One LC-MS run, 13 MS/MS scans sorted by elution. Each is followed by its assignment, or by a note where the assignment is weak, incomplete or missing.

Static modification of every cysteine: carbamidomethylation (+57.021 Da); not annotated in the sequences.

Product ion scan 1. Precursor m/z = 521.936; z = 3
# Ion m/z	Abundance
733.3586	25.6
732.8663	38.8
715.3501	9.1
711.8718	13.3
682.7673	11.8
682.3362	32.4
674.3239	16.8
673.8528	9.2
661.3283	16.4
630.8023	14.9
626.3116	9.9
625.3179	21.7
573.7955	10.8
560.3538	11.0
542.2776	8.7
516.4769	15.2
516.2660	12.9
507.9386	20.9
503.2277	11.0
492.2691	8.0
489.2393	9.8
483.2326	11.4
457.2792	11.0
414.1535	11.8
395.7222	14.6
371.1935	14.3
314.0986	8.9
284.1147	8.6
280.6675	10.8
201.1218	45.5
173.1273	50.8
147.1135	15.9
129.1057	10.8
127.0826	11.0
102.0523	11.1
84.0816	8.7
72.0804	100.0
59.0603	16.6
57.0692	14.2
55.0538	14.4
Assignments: y1 = 147.1135; y6^2 = 395.7222; y10^2 = 625.3179; y11^2 = 682.3362; y12^2 = 732.8663; b2 = 201.1218; a2 = 173.1273; p-NH3^3 = 516.2660; imm V = 72.0804; imm K-NH3 = 84.0816
Ranking:
1. VTNSEDKTELK(+43.01)EK - 0.20
2. VTNSEDKTELKEK(+43.01) - 0.05
3. VTNSEDK(+43.01)TELKEK - 0.05
The site of the modification is ambiguous.
Observed mass: 1562.786 Da

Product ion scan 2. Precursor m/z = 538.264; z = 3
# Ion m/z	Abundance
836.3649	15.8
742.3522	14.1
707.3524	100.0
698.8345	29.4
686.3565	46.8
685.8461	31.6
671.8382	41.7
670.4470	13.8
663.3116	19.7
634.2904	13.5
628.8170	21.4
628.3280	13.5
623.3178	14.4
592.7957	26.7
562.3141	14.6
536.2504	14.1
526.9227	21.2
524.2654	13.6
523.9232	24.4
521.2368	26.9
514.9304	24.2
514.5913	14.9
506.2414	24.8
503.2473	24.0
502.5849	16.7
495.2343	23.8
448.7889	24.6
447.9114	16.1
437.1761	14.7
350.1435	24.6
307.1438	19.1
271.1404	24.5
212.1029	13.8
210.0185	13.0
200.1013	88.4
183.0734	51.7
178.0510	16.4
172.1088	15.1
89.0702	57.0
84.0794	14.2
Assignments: y2 = 307.1438; y6 = 634.2904; y9^2 = 536.2504; y10^2 = 592.7957; y12^2 = 671.8382; y13^2 = 707.3524; y14^3 = 514.5913; b2 = 200.1013; b3 = 271.1404; y12-NH3^2 = 663.3116; y13-NH3^2 = 698.8345; b2-NH3 = 183.0734; a2 = 172.1088; imm K-NH3 = 84.0794; y14^3 isotope = 514.9304
Ranking:
1. AQASALEK(+43.01)HAAANCK - 0.25
2. AQASALEKHAAANCK(+43.01) - 0.15
The site of the modification is ambiguous.
Observed mass: 1611.770 Da

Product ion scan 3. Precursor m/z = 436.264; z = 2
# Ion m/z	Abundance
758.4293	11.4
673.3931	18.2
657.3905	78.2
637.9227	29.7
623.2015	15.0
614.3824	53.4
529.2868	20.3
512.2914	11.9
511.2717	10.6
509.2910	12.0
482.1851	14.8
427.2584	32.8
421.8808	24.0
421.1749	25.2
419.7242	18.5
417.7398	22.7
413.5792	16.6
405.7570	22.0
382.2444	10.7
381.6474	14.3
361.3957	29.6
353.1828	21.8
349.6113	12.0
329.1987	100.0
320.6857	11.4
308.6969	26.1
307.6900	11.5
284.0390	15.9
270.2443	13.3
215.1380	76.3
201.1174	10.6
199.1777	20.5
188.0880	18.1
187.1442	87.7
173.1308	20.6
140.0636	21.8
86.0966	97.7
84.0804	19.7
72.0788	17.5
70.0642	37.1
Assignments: nothing assigned
Ranking: not identified
Observed mass: 870.513 Da

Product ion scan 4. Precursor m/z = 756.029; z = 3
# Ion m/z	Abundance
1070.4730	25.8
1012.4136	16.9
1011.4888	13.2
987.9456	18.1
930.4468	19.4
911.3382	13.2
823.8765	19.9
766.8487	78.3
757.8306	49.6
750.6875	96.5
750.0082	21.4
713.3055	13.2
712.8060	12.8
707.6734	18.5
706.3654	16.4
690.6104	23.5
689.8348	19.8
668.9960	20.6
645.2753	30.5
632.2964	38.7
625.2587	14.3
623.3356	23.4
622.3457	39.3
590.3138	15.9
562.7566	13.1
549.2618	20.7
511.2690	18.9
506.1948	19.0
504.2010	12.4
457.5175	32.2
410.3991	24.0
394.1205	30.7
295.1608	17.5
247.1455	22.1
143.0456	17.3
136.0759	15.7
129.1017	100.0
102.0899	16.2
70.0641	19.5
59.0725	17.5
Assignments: nothing assigned
Ranking: no confident match
Observed mass: 2265.065 Da

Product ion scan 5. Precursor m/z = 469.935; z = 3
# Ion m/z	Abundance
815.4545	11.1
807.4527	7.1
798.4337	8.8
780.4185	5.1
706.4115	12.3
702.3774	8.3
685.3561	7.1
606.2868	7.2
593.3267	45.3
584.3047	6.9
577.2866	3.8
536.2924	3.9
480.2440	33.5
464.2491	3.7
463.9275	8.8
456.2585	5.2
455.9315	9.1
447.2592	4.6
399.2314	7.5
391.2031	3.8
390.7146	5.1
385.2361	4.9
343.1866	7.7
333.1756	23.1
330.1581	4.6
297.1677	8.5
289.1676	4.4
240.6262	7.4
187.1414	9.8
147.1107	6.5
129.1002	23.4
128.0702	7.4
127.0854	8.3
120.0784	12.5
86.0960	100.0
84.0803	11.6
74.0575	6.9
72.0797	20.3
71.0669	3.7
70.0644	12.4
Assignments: y1 = 147.1107; y3 = 333.1756; y4 = 480.2440; y4^2 = 240.6262; y5 = 593.3267; y5^2 = 297.1677; y6 = 706.4115; y7 = 807.4527; y1-H2O = 129.1002; p-NH3^3 = 463.9275; imm V = 72.0797; imm K-NH3 = 84.0803; imm L/I = 86.0960; imm F = 120.0784
Ranking:
1. VKDEKTLLFGEK isolated at M+1 - 0.99
Modified residues: none
Share of listed intensity explained: 65%
Source protein: Glyceraldehyde-3-phosphate dehydrogenase (L484_006912, W9SF99)
Observed mass: 1406.783 Da (M+1 peak)

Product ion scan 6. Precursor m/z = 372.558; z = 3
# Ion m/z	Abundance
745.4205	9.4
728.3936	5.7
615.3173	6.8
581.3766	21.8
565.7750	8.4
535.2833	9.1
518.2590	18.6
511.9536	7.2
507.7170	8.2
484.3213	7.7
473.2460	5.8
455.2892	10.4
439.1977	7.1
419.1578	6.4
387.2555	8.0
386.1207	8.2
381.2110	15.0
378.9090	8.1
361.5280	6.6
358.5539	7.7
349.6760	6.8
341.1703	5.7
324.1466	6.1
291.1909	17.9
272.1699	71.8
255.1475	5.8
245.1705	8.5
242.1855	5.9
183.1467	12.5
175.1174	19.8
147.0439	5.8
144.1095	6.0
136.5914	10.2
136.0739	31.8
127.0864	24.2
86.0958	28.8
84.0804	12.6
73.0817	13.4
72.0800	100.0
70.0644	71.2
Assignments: y1 = 175.1174; y2 = 272.1699; y2^2 = 136.5914; y4 = 484.3213; y5 = 581.3766; y5^2 = 291.1909; b4 = 535.2833; b6 = 745.4205; y2-NH3 = 255.1475; b4-NH3 = 518.2590; b5-NH3 = 615.3173; b6-NH3 = 728.3936; imm P = 70.0644; imm V = 72.0800; imm L/I = 86.0958; imm Y = 136.0739
Ranking:
1. YSLK(+43.01)PLVPR - 0.55
2. (+43.01)-YSLKPLVPR - 0.30
The site of the modification is ambiguous.
Source protein: Phosphoglycerate kinase (L484_003013, W9QWX1)
Observed mass: 1114.652 Da

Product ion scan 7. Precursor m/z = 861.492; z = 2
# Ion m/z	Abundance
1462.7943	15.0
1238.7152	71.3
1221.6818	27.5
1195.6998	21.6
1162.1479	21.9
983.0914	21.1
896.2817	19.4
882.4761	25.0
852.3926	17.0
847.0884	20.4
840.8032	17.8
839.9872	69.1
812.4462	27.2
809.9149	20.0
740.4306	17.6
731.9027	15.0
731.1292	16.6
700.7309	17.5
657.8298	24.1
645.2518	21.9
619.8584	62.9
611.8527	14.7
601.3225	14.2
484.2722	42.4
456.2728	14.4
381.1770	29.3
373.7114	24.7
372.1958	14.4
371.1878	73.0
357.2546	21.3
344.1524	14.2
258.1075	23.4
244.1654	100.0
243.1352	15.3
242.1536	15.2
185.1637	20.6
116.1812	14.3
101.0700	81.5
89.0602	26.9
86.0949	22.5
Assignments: y2 = 244.1654; y3 = 357.2546; y12 = 1238.7152; y12^2 = 619.8584; y14^2 = 740.4306; b2 = 243.1352; b3 = 371.1878; b4 = 484.2722; y12-NH3 = 1221.6818; y14-NH3^2 = 731.9027; int. EQ = 258.1075; imm L/I = 86.0949; imm Q = 101.0700
Ranking:
1. LEQLPEK(+43.01)SAGGVLLPK - 0.35
Observed mass: 1720.969 Da

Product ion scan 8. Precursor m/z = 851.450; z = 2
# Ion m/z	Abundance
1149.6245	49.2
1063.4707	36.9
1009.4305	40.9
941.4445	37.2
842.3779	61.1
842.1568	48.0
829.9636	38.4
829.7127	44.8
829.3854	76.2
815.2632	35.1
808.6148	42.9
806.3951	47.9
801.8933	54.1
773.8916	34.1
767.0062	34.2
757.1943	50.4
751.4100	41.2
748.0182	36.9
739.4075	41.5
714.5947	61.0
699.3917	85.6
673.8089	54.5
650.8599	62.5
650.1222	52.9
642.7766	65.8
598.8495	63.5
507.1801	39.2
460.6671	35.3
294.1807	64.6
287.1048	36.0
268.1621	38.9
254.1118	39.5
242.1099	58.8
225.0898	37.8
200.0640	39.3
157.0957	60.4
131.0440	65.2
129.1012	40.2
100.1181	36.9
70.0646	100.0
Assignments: y2 = 294.1807; y11^2 = 650.8599; y12^2 = 699.3917; b1 = 131.0440; y1-H2O = 129.1012; b2-H2O = 200.0640; imm P = 70.0646
Ranking:
1. (+43.01)-SSSPSQTIEHVVLFK - 0.25
Observed mass: 1700.885 Da

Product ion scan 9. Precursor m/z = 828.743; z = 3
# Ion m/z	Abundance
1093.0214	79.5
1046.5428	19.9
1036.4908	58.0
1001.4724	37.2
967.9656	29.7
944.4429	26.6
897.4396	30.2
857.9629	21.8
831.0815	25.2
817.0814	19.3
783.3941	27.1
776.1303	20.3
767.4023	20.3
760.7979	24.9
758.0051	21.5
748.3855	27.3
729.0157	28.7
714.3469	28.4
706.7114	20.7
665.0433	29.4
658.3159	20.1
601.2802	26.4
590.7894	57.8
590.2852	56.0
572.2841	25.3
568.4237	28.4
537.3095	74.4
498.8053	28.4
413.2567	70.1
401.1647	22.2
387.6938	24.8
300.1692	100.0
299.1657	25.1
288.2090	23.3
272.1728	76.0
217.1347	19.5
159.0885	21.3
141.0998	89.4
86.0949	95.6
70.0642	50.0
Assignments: y7 = 783.3941; y8 = 897.4396; y11^2 = 590.2852; y19^2 = 1036.4908; y20^2 = 1093.0214; y20^3 = 729.0157; b2 = 300.1692; b3 = 413.2567; a2 = 272.1728; imm P = 70.0642; imm L/I = 86.0949; y11^2 isotope = 590.7894
Ranking:
1. LWLANSDQLIEPNANSTYSGLR with a sodium ion in place of a proton (+21.982 Da) (unlocalised) - 0.40
Observed mass: 2483.207 Da

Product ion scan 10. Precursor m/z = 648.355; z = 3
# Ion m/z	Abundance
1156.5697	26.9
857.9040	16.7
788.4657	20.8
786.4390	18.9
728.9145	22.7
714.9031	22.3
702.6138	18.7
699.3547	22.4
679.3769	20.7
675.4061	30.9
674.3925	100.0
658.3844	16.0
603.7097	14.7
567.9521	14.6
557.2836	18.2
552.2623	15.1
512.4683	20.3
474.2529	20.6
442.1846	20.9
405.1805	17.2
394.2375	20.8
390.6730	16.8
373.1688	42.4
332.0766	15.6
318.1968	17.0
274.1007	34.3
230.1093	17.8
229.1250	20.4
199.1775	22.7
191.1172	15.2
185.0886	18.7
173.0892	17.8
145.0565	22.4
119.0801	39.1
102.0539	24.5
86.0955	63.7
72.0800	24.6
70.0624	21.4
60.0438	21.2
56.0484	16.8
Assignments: y6 = 674.3925; y7^2 = 394.2375; y12^2 = 679.3769; b2 = 145.0565; b3 = 274.1007; b4 = 373.1688; b7 = 699.3547; b11 = 1156.5697; a1 = 60.0438; imm V = 72.0800; imm L/I = 86.0955; imm E = 102.0539
Ranking:
1. SGEVVNLVTQELGGK(+43.01)ITR - 0.35
Observed mass: 1942.043 Da

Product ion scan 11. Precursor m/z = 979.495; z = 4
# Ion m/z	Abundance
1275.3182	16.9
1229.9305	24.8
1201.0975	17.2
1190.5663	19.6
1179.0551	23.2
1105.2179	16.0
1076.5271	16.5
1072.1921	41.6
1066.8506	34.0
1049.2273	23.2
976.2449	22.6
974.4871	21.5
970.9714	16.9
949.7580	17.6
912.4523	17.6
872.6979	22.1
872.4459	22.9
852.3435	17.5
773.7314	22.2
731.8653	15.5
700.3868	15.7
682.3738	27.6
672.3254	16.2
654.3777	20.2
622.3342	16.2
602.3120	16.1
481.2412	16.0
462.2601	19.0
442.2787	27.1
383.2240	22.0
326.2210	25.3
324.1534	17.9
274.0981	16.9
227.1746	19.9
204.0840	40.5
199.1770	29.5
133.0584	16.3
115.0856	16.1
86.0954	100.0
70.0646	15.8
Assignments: y4 = 442.2787; y6 = 672.3254; y8 = 872.4459; y10 = 1076.5271; y11 = 1190.5663; b2 = 227.1746; b7 = 700.3868; b7-H2O = 682.3738; a2 = 199.1770; p-H2O^4 = 974.4871; int. PPE = 324.1534; int. PSAPQ = 481.2412; imm P = 70.0646; imm L/I = 86.0954
Ranking:
1. LLSGETVPSAPQPPEPVHHTITFWTNGFTVDDGPLR isolated at M+2 - 0.45
2. LLSGETVPSAPQPPEPVHHTITFWTN(+0.98)GFTVDDGPLR isolated at M+1 - 0.10
Deamidation and a 13C precursor both add about 1 Da.
Observed mass: 3913.951 Da (M+2 peak)

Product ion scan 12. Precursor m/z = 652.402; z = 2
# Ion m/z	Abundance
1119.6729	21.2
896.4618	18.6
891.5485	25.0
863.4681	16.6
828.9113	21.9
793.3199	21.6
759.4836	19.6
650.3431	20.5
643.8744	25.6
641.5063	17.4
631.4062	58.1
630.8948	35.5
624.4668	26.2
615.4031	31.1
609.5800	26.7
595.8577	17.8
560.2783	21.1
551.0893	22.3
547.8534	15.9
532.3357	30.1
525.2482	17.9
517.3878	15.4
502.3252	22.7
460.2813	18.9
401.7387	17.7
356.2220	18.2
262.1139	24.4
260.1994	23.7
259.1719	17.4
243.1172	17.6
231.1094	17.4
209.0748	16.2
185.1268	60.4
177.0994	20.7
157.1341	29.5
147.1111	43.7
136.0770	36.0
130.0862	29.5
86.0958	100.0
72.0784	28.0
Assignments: y1 = 147.1111; y2 = 260.1994; y4 = 502.3252; y5 = 615.4031; y7 = 891.5485; y9 = 1119.6729; y10^2 = 595.8577; b2 = 185.1268; b7^2 = 401.7387; y1-NH3 = 130.0862; a2 = 157.1341; p-NH3^2 = 643.8744; imm L/I = 86.0958; imm Y = 136.0770
Ranking:
1. LAGK(+43.01)YLLELLK - 0.90
Modified residues: carbamylation on K4
Share of listed intensity explained: 45%
Source protein: dihydroxy-acid dehydratase (L484_017928, W9R9B5)
Observed mass: 1302.789 Da

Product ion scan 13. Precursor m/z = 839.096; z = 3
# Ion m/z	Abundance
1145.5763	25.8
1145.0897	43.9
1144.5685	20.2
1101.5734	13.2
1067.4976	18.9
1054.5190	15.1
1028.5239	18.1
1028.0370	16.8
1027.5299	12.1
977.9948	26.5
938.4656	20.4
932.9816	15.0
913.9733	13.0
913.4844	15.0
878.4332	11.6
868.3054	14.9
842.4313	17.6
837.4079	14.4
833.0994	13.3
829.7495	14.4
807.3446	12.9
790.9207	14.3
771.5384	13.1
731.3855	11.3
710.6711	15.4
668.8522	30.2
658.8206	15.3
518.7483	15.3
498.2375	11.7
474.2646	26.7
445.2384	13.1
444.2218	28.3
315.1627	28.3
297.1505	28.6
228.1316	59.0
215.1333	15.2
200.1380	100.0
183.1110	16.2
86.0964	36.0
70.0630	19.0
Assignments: nothing assigned
Ranking: not identified
Observed mass: 2514.266 Da

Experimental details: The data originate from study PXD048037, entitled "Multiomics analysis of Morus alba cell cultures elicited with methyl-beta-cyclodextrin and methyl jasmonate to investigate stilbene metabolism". In terms of species, the sample is from Morus alba. Recorded for this sample: material: suspension culture cells; extract: total protein, phenol extraction, tryptic digest. Proteins were digested with trypsin. Fragmentation by CID; spectra measured on 6550 iFunnel Q-TOF LC/MS.